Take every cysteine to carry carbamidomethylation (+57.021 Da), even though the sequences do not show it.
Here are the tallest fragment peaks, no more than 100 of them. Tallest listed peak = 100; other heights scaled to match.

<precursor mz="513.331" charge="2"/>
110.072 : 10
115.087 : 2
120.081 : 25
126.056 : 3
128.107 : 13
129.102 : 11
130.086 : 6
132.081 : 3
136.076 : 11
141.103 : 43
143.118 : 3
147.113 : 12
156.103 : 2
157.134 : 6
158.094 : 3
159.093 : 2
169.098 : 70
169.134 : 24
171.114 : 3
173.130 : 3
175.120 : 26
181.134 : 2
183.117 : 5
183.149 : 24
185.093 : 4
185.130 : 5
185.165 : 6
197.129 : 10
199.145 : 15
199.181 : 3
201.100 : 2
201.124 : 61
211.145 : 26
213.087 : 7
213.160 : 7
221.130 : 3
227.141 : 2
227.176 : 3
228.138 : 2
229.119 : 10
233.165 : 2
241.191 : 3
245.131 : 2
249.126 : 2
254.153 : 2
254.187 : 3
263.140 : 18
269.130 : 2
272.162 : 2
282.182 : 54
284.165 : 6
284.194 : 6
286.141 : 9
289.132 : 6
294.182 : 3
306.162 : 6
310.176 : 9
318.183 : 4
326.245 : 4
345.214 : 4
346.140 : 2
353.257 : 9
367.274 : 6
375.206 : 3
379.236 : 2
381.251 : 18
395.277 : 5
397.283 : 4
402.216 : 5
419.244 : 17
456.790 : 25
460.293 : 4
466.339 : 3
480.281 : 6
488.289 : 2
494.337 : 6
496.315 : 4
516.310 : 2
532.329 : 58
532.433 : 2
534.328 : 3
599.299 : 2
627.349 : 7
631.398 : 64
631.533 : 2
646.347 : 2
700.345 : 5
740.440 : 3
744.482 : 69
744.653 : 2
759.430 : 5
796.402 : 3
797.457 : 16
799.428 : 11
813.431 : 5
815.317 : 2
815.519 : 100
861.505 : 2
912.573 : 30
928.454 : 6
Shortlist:
1. LPALVIIMR (firm)
Explained intensity: 60% | Backbone bonds with an ion: 8 of 8 | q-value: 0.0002 | Precursor neutral mass: 1024.647 Da
Fragment matches:
| m/z | ion |
|---|---|
| 175.12 | y1 |
| 306.16 | y2 |
| 419.24 | y3 |
| 532.33 | y4 |
| 631.40 | y5 |
| 744.48 | y6 |
| 815.52 | y7 |
| 912.57 | y8 |
| 456.79 | y8^2+ |
| 211.15 | b2 |
| 282.18 | b3 |
| 494.34 | b5 |
| 158.09 | y1-17 |
| 289.13 | y2-17 |
| 402.22 | y3-17 |
| 183.15 | a2 |
| 254.19 | a3 |
| 466.34 | a5 |
| 141.10 | internal PA-28 |
| 157.13 | internal AL-28 |
| 169.10 | internal PA |
| 185.13 | internal AL |
| 185.17 | internal LV-28 |
| 199.18 | internal II-28 |
| 213.16 | internal LV |
| 227.18 | internal II |
| 245.13 | internal IM |
| 326.25 | internal LVI |
| 381.25 | internal PALV |
| 397.28 | internal ALVI |
Probably co-isolated: DLGLFGLYK/2 at m/z 513.29, with y1 147.11, b2 229.12, b3 286.14, y2 310.18, y4 480.28, y5 627.35, y6 740.44, y7 797.46

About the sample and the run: The origin of the sample is Bombyx mori. Recorded for this sample: material: whole animal; time: pupa, day 3 post-pupation; stage: pupa. The proteins underwent trypsin digestion. MS/MS on Orbitrap Exploris 480, fragmentation by HCD.